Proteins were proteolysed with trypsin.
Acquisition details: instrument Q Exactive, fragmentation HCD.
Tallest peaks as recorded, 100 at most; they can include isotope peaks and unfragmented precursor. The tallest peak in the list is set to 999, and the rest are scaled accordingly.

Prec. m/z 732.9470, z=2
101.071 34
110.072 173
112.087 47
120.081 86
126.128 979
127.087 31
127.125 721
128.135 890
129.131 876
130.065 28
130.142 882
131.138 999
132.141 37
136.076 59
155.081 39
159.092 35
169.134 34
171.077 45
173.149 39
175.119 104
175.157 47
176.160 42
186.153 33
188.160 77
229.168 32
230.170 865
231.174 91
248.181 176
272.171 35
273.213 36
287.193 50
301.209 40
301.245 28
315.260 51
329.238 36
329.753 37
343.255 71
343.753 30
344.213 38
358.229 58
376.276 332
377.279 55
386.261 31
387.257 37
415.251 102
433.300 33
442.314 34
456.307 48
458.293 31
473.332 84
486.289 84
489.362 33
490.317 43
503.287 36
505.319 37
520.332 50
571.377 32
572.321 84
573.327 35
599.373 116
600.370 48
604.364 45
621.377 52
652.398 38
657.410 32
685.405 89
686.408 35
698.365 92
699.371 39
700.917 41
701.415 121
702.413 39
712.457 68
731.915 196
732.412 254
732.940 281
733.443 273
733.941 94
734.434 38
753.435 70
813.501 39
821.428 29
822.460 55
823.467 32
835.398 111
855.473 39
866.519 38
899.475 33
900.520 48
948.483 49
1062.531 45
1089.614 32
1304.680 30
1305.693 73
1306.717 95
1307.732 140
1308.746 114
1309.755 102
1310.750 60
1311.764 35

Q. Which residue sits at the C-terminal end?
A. Lysine, symbol K.

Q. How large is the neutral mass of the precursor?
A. 1463.879 Da, the result of (m/z minus 1.00728) times 2.

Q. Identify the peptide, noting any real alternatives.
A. (tmt)-GQALITFEK(tmt) (prob. 99%)

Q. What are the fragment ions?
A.
ion	m/z
y1	376.276
y2	505.319
y4	753.435
y5	866.519
b1	287.193
b2	415.251
b3	486.289
b4	599.373
b5	712.457
b6	813.501
b8	1089.614
a2	387.257
a3	458.293
a4	571.377
imm(Q)	101.071
imm(F)	120.081
tag ion	230.170
reporter ion	126.128
reporter ion	127.125
reporter ion	128.135
reporter ion	129.131
reporter ion	130.142
reporter ion	131.138
reporter ion iso1	132.141
tag ion iso1	231.174
y1 iso1	377.279

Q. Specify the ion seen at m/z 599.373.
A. m/z 599.373 corresponds to b4, i.e. the first 4 residues (GQAL), charge 1+.

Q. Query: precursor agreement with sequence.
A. The calculated m/z is 732.9450, so the error is +2.8 ppm.